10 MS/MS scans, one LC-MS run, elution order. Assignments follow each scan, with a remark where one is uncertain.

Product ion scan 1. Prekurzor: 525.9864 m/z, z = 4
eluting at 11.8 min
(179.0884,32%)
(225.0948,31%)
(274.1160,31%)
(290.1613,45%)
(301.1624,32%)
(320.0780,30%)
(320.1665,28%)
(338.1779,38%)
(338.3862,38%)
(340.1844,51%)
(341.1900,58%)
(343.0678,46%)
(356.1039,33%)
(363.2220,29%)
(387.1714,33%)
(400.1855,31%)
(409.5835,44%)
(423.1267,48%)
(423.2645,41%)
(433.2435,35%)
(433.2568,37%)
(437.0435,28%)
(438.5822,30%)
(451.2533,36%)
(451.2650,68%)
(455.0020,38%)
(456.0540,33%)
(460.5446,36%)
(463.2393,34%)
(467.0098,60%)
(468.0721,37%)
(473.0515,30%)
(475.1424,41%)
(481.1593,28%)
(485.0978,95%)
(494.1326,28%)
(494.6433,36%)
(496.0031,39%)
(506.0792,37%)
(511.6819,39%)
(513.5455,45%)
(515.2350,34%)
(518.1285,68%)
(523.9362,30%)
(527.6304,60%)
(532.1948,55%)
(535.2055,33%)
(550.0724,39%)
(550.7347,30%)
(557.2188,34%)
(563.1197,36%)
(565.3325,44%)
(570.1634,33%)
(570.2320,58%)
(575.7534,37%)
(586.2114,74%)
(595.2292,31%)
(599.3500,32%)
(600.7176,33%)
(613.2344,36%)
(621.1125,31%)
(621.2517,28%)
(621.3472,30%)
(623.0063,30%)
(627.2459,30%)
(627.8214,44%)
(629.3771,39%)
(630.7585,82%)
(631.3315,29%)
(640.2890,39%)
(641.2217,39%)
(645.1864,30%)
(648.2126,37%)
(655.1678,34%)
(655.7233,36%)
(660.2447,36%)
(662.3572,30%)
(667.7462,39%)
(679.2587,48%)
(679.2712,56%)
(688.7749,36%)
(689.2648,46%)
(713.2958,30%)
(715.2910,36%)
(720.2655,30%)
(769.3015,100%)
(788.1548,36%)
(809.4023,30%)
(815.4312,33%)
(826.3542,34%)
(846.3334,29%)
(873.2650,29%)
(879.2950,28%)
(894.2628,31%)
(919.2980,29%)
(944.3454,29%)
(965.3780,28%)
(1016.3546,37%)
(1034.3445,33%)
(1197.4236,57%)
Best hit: HSILLYDC[Carbamidomethyl]RPEESC[Carbamidomethyl]HGK [unlikely]
Precursor neutral mass: 2099.916 Da
Peak identities:
b2: 225.09
b3-H2O: 320.17
b3: 338.18
y3: 341.19
a4: 423.26
b4-H2O: 433.26
b4: 451.27
y5-H2O: 570.23
y10-H2O(2+): 621.25
y11-NH3(2+): 679.26
y12(2+): 769.30
y7: 846.33

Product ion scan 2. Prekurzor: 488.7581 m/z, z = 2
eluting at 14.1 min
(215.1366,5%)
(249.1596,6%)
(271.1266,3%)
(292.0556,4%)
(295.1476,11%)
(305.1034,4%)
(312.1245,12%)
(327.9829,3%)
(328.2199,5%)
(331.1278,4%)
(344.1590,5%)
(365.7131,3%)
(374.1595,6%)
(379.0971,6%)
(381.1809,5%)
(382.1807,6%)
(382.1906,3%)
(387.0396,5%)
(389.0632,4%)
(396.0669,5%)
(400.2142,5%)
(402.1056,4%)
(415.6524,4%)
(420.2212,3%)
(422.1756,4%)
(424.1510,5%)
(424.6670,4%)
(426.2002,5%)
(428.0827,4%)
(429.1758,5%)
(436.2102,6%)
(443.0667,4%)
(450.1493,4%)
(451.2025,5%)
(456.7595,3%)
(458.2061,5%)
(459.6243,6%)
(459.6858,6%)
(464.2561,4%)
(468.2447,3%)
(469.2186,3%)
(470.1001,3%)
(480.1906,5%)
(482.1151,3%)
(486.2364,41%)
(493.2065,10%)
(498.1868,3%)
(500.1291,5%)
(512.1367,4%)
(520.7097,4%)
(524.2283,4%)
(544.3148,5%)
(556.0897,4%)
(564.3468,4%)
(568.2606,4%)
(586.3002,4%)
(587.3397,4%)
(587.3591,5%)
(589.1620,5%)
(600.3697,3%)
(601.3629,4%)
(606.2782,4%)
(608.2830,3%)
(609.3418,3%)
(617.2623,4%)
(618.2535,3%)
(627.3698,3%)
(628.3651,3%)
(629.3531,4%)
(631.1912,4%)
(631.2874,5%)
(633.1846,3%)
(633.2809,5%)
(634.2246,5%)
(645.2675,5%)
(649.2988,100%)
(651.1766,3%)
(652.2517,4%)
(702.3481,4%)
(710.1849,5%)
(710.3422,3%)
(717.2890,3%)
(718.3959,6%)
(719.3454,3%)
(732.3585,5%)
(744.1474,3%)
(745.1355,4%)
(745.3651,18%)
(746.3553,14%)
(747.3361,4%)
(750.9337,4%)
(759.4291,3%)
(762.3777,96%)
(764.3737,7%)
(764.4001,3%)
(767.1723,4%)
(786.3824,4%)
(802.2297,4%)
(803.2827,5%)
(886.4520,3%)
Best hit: no reliable match
Precursor neutral mass: 975.502 Da

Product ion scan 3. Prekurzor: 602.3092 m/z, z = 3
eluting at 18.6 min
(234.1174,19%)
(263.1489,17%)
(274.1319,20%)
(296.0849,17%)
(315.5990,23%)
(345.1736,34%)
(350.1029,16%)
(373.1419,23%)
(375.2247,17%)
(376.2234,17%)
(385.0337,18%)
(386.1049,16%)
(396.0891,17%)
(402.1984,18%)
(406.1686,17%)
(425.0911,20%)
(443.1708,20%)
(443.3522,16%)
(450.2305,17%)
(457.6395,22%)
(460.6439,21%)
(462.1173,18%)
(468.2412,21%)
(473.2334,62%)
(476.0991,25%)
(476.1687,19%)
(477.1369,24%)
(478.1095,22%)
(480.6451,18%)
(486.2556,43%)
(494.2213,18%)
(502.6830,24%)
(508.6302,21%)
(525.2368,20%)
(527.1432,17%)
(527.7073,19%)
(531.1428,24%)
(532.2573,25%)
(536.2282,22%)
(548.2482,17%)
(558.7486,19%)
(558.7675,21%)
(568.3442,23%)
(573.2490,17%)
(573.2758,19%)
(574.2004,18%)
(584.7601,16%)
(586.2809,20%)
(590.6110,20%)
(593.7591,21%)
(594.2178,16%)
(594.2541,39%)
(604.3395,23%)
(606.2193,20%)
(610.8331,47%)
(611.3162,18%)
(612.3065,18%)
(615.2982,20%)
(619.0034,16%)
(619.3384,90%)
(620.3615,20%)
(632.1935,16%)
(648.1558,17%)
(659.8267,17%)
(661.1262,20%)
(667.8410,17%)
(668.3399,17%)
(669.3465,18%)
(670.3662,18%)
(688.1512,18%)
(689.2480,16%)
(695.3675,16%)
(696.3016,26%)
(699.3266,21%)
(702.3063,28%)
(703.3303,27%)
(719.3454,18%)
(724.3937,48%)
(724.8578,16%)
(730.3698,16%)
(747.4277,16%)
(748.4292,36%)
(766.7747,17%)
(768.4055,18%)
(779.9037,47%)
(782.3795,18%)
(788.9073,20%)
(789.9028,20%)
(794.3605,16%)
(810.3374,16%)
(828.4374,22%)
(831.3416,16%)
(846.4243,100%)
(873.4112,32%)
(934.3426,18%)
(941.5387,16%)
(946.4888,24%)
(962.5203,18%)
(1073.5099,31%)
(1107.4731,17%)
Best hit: LN[Deamidated]EIDKESQKPFEVK [confident]
Error: -10.9 ppm
Share of listed intensity explained: 18%
Cleavages seen: 9 of 14
Precursor neutral mass: 1803.906 Da
Peak identities:
y3: 375.22
b5: 586.28
y5: 619.34
y11(2+): 667.84
y11(2+) iso1: 668.34
y12(2+): 724.39
y6: 747.43
y13-H2O(2+): 779.90
y13(2+): 788.91
y14(2+): 846.42
y8: 962.52

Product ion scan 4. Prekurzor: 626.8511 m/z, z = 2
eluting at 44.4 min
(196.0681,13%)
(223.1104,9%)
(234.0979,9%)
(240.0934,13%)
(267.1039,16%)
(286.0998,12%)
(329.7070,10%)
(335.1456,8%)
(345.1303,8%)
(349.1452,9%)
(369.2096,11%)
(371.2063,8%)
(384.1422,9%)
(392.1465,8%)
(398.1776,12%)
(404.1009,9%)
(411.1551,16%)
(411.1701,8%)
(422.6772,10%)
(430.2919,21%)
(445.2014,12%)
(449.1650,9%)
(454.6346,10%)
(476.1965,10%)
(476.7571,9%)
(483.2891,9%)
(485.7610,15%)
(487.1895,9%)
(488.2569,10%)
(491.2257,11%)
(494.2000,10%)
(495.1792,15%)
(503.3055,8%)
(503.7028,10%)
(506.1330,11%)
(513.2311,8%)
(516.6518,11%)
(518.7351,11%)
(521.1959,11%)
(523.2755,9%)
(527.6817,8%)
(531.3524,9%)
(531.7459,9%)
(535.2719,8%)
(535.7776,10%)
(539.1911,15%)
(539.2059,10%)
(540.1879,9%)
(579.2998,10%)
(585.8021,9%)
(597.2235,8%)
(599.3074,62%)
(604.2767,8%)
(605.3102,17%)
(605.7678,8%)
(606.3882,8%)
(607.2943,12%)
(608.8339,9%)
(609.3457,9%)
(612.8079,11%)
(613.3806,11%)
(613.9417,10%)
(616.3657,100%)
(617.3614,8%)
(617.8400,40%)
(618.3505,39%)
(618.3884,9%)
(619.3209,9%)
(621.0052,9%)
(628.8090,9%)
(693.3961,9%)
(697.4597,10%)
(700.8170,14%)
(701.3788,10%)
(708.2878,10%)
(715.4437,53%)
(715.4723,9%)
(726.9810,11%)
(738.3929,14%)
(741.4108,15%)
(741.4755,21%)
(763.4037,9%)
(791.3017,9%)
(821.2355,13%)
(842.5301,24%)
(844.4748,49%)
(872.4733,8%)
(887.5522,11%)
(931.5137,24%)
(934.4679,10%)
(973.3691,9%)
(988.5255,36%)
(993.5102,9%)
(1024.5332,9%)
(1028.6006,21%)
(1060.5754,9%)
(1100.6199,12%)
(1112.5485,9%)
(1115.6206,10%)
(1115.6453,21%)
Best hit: HSWTIPTLGLK [likely]
Precursor neutral mass: 1251.688 Da
Peak identities:
b3: 411.17
y4: 430.29
b9-H2O(2+): 488.26
y5: 531.35
b5-H2O: 607.29
precursor-H2O(2+): 617.84
precursor-NH3(2+): 618.35
y7: 741.48
y8: 842.53
b9: 993.51
y9: 1028.60
y10: 1115.65

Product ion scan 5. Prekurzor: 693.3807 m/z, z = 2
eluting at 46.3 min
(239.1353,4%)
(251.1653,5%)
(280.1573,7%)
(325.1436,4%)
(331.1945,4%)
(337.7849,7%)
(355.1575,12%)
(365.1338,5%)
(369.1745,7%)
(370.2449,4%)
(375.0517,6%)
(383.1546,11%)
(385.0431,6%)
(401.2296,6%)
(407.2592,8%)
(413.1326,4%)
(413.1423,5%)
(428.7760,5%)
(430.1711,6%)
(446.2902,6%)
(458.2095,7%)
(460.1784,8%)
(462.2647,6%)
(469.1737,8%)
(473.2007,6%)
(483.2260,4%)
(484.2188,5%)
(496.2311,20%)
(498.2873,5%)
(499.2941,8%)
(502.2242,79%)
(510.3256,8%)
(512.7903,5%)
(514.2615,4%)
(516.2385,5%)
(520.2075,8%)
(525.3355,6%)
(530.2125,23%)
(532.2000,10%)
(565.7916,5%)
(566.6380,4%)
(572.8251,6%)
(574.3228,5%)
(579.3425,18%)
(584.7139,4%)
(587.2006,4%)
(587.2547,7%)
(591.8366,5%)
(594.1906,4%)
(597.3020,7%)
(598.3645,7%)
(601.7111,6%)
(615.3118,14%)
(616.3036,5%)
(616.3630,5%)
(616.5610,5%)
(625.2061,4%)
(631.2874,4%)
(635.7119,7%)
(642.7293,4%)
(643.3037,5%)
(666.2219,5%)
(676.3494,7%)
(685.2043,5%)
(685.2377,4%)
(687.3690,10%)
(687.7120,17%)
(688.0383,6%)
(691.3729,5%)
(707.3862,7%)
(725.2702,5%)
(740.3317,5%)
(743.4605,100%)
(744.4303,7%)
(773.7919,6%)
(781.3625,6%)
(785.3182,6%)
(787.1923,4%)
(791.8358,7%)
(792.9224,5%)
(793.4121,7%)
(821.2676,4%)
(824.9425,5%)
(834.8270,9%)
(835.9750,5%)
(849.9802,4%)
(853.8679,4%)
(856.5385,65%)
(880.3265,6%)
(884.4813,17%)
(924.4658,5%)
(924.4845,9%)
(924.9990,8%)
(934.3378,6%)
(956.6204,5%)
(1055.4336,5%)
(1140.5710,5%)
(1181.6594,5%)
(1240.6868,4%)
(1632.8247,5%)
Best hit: FGN[Ammonia-loss]EVIPVTVTVK [unlikely]
Precursor neutral mass: 1384.747 Da
Peak identities:
b4-H2O: 413.14
y8(2+): 428.78
y4: 446.29
int(PVTVT): 498.29
a5: 502.22
b5: 530.21
b6: 643.30
y7: 743.46
y8: 856.54
b11: 1140.57
y11: 1181.66

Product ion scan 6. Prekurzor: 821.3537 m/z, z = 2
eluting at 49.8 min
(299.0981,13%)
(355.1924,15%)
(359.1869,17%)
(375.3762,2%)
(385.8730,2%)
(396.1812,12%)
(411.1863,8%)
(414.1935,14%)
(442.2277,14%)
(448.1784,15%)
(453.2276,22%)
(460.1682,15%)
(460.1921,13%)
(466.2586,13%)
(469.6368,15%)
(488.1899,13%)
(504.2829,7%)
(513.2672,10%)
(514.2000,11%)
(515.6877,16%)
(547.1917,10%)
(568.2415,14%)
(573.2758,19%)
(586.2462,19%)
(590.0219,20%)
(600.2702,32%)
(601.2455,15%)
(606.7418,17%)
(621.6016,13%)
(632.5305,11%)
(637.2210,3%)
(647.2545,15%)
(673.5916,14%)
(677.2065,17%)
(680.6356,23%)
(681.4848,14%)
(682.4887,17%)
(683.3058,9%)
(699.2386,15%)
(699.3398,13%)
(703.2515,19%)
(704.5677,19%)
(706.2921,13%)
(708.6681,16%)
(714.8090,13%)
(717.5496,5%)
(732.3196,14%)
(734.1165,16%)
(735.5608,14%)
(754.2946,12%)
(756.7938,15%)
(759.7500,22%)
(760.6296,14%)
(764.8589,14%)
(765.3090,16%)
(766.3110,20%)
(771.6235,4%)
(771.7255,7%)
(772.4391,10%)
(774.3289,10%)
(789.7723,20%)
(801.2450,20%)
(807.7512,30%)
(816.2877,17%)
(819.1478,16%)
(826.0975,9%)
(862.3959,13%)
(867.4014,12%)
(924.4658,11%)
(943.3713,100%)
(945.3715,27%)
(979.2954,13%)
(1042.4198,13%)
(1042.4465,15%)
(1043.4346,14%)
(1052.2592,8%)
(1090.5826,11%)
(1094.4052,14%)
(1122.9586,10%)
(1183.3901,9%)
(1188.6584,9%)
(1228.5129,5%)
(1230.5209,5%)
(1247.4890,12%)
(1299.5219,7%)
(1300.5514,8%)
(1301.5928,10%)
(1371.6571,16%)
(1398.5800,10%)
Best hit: INDAWVC[Carbamidomethyl]TNDMFR [likely]
Precursor neutral mass: 1640.693 Da
Peak identities:
b4-H2O: 396.18
b4: 414.19
y3: 453.23
y4: 568.24
b5: 600.27
b6: 699.34
y6-NH3: 766.31
y7: 943.37
y8: 1042.45
y9: 1228.51

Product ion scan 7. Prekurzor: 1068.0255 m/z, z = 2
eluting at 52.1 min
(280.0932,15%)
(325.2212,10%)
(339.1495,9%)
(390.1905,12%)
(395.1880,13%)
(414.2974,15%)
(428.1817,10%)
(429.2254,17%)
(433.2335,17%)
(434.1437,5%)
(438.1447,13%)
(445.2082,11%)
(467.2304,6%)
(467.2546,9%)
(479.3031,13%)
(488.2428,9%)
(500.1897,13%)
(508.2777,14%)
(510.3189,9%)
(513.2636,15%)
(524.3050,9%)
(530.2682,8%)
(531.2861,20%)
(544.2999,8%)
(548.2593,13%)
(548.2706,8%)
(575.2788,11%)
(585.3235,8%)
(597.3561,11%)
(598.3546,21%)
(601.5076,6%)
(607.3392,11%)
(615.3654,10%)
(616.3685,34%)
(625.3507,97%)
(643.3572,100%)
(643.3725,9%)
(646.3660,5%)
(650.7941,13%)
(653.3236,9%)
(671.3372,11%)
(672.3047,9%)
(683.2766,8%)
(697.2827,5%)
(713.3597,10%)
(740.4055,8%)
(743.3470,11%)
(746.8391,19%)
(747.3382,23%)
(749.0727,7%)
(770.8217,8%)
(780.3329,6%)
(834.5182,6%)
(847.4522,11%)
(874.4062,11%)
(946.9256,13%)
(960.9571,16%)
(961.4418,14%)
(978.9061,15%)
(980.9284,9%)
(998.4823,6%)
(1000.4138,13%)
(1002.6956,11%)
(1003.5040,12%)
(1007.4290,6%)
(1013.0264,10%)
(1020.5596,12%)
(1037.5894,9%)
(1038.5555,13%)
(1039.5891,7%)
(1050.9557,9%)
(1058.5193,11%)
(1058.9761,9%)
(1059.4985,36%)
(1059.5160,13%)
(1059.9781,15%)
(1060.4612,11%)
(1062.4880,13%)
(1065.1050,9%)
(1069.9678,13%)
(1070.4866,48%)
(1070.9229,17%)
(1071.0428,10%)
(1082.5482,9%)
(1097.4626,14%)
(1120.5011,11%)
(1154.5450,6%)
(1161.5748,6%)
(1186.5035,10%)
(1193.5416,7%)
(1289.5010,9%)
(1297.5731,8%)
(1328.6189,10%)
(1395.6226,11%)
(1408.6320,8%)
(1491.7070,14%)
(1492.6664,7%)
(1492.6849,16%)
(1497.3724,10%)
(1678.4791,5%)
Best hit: LTVDTLPPLSPYDSSDTNAK via the M+1 peak [likely]
Precursor neutral mass: 2134.036 Da (M+1 peak)
Peak identities:
b4: 429.23
y4: 433.23
b5: 530.27
y5: 548.27
a6: 615.37
a6 iso1: 616.37
b6-H2O: 625.35
b6: 643.37
b7: 740.41
y9: 1000.41
b10: 1037.59
precursor-H2O(2+): 1058.52
y10: 1097.46
y12: 1297.57
y14: 1491.71

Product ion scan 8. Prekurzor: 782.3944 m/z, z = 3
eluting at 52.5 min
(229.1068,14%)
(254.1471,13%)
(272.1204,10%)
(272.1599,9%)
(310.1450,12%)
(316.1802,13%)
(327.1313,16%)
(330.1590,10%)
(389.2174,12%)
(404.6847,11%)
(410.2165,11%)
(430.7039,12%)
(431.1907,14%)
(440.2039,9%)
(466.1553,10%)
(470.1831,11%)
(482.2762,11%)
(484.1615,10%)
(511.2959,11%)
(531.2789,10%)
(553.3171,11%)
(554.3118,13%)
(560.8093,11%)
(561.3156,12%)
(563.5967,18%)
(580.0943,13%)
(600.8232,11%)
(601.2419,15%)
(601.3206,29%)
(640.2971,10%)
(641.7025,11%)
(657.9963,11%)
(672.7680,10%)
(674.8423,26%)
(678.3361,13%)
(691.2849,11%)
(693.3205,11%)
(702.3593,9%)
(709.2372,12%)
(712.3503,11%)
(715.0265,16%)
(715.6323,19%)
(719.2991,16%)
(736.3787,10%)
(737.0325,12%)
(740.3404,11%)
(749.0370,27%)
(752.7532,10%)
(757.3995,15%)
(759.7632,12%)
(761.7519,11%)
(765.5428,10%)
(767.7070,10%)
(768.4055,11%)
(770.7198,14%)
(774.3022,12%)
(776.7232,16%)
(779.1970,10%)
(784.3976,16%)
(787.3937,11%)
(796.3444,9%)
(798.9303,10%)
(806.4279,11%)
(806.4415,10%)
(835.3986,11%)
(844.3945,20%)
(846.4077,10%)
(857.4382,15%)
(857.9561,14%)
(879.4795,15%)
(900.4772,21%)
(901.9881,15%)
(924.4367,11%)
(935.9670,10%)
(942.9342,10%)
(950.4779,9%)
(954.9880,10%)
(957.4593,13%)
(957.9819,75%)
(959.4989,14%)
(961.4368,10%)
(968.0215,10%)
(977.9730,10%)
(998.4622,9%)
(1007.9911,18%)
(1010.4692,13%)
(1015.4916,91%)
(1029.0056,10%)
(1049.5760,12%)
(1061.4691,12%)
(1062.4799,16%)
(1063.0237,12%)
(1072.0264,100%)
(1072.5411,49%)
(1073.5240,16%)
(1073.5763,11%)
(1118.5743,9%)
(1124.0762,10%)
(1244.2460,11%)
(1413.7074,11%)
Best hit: TTLDN[Deamidated]STTVQYAGLLHHLTMK [likely]; TTLDNSTTVQ[Deamidated]YAGLLHHLTMK [unlikely]
Positional isomers that this scan does not fully resolve.
Precursor neutral mass: 2344.161 Da
Peak identities, assuming the first:
b3: 316.18
int(TLD): 330.16
y10(2+): 560.81
y10(2+) iso1: 561.32
y19(3+): 715.03
precursor-NH3(3+): 776.72
y14(2+): 806.44
y7: 879.48
y16(2+): 900.48
y17(2+): 957.98
y18(2+): 1015.49
y9: 1049.58
b10: 1062.48
y19-H2O(2+): 1063.02
y19(2+): 1072.03

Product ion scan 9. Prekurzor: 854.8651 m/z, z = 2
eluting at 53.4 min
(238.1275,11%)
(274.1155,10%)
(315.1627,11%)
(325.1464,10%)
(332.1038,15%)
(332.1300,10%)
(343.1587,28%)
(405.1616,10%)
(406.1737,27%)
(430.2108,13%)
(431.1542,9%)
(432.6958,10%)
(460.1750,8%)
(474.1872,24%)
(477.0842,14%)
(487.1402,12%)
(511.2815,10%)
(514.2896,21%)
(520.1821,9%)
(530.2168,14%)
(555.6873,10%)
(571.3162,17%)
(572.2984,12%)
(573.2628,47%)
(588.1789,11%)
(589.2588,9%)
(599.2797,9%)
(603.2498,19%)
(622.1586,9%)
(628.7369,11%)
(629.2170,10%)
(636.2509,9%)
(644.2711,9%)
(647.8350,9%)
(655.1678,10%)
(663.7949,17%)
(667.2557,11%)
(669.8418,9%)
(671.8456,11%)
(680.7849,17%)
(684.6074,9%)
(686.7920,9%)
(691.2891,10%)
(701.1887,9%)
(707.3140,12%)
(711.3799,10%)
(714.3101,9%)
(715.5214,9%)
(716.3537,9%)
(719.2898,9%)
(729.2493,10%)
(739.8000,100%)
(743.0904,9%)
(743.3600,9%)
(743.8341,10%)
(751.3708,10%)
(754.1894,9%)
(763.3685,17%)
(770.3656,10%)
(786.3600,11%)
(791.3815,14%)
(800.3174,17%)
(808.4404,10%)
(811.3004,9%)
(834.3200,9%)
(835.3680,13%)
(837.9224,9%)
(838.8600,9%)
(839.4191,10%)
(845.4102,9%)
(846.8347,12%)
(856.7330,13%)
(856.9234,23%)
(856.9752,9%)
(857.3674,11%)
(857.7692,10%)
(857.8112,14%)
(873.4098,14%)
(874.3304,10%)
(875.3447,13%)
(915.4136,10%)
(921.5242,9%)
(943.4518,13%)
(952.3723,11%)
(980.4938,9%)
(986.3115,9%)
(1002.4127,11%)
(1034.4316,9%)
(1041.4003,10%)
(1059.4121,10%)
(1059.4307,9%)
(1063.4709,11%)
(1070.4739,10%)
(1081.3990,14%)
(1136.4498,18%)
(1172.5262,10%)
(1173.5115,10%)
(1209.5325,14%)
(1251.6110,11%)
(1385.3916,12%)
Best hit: NVEMVEGDQGLMC[Carbamidomethyl]IN [confident]
Error: -6.4 ppm
Share of listed intensity explained: 16%
Cleavages seen: 7 of 14
Precursor neutral mass: 1707.716 Da
Peak identities:
a3: 315.16
b3-H2O: 325.15
b3: 343.16
y3: 406.17
y4-NH3: 520.18
b5: 573.26
y6: 707.31
y7: 835.37
b9: 1002.41
b10: 1059.43
y10: 1136.45
b11: 1172.53

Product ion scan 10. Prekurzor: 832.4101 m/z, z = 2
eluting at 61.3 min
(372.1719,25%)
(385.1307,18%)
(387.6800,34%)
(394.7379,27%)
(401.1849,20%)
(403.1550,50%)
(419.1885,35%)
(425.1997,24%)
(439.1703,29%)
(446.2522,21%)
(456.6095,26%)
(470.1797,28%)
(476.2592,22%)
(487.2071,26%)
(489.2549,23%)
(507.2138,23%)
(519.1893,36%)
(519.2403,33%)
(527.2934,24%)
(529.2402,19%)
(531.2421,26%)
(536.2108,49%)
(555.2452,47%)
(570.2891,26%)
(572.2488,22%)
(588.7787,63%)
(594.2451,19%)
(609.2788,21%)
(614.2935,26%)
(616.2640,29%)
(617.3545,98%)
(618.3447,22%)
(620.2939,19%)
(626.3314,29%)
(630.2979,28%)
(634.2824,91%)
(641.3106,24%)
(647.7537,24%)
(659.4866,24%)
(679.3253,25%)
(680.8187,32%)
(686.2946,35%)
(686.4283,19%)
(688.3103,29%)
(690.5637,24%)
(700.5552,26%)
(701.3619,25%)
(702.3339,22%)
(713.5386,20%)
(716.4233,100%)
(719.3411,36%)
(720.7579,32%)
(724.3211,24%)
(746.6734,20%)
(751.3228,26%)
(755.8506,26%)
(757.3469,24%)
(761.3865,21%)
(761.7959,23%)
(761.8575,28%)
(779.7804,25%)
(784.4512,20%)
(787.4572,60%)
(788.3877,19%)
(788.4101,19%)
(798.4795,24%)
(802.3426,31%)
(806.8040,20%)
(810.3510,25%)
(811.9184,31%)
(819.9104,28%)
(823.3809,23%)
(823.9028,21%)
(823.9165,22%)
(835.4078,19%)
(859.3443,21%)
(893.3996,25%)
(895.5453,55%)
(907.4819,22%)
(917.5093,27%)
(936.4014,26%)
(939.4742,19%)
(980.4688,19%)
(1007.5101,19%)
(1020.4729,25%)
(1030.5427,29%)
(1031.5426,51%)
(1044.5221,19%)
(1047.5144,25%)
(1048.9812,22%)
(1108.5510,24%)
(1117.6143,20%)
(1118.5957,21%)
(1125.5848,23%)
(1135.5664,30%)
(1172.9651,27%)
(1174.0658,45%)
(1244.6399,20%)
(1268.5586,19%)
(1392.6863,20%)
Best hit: FDSANVDQAVAGALASK [likely]
Precursor neutral mass: 1662.806 Da
Peak identities:
b4-H2O: 403.16
b6-H2O: 616.26
y7: 617.35
b6: 634.28
y15(2+): 701.36
y8: 716.42
y9: 787.46
precursor-NH3(2+): 823.90
b8-H2O: 859.34
y11: 1030.54

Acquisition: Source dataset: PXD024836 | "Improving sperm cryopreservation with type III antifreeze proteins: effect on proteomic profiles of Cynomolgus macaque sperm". The enzyme used for digestion was trypsin. Instrument used: timsTOF Pro.